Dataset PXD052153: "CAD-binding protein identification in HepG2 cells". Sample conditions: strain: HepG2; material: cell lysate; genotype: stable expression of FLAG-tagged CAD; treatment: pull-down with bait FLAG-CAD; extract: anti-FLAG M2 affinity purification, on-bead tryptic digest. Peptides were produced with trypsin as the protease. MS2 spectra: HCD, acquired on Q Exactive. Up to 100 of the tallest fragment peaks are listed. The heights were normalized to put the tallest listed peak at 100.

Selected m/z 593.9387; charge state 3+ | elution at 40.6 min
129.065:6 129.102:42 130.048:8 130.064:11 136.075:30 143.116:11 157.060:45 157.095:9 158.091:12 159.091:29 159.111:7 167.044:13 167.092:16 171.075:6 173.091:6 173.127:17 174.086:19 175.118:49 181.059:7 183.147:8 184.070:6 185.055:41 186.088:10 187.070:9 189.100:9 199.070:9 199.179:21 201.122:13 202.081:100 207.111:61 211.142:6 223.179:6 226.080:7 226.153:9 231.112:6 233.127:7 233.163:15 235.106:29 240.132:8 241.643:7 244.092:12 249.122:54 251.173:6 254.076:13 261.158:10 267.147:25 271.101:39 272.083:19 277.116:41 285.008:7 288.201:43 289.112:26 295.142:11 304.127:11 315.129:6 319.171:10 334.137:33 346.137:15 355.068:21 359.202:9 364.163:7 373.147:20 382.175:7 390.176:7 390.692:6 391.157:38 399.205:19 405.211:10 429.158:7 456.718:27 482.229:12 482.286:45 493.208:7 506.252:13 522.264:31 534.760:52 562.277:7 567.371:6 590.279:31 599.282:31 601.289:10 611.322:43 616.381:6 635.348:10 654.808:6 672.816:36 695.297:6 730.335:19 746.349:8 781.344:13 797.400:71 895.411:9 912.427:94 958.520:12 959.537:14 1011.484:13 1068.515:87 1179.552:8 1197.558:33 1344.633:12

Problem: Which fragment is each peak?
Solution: 129.102 is int GV-CO; 157.095 is int GV; 158.091 is y1-NH3; 159.091 is imm W; 174.086 is a2; 175.118 is y1; 184.070 is b2-H2O; 185.055 is b2-NH3; 187.070 is int EG; 202.081 is b2; 207.111 is int SF-CO; 235.106 is int SF; 241.643 is y3++; 249.122 is int FE-CO; 267.147 is int FF-CO; 271.101 is b3-H2O; 272.083 is b3-NH3; 277.116 is int FE; 288.201 is y2; 289.112 is b3; 295.142 is int FF; 334.137 is int FEG; 364.163 is int SFF-H2O; 382.175 is int SFF; 390.692 is y5-NH3++; 399.205 is y5++; 456.718 is y6++; 506.252 is y7++; 534.760 is y8++; 590.279 is y9-H2O++; 599.282 is y9++; 611.322 is y4; 672.816 is y10++; 746.349 is y11++; 781.344 is y12-NH3++; 797.400 is y5; 912.427 is y6; 1068.515 is y8; 1179.552 is y9-H2O; 1197.558 is y9; 1344.633 is y10

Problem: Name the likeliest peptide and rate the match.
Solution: {"SNSFFEGVDWEH(cam)IR": "90%"}

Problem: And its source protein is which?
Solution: Serine/threonine-protein kinase 38 (STK38, Q15208), residues 378 to 391.

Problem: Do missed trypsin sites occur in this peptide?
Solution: No.